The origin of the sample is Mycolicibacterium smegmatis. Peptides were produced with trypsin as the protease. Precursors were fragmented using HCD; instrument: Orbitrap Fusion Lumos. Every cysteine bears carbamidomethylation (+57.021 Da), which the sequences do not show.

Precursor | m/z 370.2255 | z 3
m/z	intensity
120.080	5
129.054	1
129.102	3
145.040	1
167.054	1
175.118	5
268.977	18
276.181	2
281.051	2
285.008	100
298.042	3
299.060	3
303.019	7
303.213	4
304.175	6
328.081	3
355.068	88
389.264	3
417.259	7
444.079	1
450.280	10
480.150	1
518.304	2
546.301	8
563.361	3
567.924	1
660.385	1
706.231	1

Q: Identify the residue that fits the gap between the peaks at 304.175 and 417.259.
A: Delta = 113.084; match: leucine or isoleucine (L/I) (residue mass 113.084).

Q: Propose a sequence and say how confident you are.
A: RFLELFKR
Certainty: 99%
Not ruled out: none in contention

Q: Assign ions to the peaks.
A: 120.080 imm F, 175.118 y1, 276.181 a2, 303.213 y2, 304.175 b2, 389.264 a3, 417.259 b3, 450.280 y3, 518.304 a4, 546.301 b4, 563.361 y4

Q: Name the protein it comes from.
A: F420-dependent glucose-6-phosphate dehydrogenase (fgd, A0QQJ4), residues 319 to 326.

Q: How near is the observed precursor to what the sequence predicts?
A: Calc. m/z 370.2257, error -0.6 ppm.

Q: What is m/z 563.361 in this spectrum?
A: The peak at m/z 563.361 is the ion y4, which here means the last 4 residues (LFKR), charge 1+.